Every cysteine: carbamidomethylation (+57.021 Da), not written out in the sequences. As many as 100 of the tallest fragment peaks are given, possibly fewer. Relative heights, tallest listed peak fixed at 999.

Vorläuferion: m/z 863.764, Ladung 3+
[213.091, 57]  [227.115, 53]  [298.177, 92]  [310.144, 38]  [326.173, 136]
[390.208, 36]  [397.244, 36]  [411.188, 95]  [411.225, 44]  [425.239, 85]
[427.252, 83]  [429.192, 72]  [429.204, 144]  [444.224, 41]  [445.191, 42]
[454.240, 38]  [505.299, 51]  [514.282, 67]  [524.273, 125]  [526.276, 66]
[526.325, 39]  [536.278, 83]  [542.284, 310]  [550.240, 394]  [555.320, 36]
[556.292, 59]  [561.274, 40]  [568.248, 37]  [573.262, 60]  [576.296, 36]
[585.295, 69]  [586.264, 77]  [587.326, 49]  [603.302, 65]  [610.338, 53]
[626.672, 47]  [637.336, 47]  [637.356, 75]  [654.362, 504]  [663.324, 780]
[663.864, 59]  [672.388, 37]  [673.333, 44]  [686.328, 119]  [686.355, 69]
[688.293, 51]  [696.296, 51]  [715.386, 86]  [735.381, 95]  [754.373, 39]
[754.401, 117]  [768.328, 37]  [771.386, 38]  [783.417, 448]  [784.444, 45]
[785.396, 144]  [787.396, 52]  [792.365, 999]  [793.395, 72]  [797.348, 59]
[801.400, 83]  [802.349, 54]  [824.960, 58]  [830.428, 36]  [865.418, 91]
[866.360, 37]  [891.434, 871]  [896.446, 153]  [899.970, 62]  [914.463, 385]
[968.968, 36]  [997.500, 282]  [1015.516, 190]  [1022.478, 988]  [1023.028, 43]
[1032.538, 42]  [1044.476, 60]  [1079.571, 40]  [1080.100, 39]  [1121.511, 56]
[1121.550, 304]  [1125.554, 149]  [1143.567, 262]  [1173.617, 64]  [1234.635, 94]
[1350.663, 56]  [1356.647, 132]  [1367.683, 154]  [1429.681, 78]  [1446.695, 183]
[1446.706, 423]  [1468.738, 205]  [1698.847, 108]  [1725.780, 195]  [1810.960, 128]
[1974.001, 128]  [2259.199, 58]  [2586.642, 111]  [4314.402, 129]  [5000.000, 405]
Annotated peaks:
ion	m/z
y6	792.365
y8	1022.478
y7	891.434
y5	663.324
b7	783.417
y12	1446.706
y4	550.240
b8	914.463
b5	542.284
y9	1121.550
b9-H2O	997.500
b10	1143.567
b13	1468.738
b9	1015.516
b8-H2O	896.446
b10-H2O	1125.554
b4	429.204
internal-PDI	326.173
b5-H2O	524.273
b15	1698.847
b4-H2O	411.188
y10	1234.635
internal-PDIV	425.239
internal-AEII	427.252
y12-NH3	1429.681
b6-H2O	637.356
y9++	561.274
y3	390.208
Sequences that fit:
1. EVAEIIQMTQPDIVMVELCQSR, probability 0.99
Modifications: only the fixed ones
Calculated mass: 2588.2648 Da
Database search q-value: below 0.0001
Neutral mass: 2588.270 Da
Residues whose order the peaks leave open: E1-E4, I6-Q7, P11-D12, Q20-R22

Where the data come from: Species sampled: Adineta vaga. The protein sample was treated with trypsin for digestion. The spectra were recorded on timsTOF Pro.